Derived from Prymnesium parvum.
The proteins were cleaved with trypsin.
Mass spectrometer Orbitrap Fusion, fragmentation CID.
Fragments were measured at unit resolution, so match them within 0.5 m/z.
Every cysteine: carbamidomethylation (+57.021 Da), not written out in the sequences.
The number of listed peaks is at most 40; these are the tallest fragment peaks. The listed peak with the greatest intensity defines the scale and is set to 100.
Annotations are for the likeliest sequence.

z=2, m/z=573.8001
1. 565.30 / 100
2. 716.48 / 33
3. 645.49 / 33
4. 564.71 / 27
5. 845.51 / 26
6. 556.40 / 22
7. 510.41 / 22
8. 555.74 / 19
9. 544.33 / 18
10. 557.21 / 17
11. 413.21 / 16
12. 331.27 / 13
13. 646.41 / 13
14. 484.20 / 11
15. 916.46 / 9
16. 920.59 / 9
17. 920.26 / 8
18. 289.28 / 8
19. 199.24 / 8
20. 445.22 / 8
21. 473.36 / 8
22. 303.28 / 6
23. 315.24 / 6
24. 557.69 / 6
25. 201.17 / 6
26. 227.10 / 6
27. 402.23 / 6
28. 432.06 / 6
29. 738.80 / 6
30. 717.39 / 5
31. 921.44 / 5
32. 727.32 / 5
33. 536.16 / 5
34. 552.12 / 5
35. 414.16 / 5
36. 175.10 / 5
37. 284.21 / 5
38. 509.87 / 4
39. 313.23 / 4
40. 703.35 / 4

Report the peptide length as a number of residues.
12 residues in total.

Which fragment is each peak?
m/z 201.17: y2-NH3
m/z 284.21: b3-H2O
m/z 289.28: y3
m/z 402.23: y4
m/z 413.21: b4-H2O
m/z 414.16: b4-H2O 13C
m/z 473.36: y5
m/z 484.20: b5-H2O
m/z 544.33: y6
m/z 564.71: parent-H2O^2+
m/z 645.49: y7
m/z 646.41: y7 13C
m/z 716.48: y8
m/z 727.32: b8-H2O
m/z 845.51: y9
m/z 916.46: y10

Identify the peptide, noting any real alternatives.
ETAEATAALAAK
Certainty: 99%

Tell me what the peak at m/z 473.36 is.
Ion y5 is the peak at m/z 473.36: the last 5 residues (ALAAK), charge 1+.

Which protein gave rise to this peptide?
Gamma carbonic anhydrase (AB1Y20_008146, A0AB34IU48), residues 215 to 226.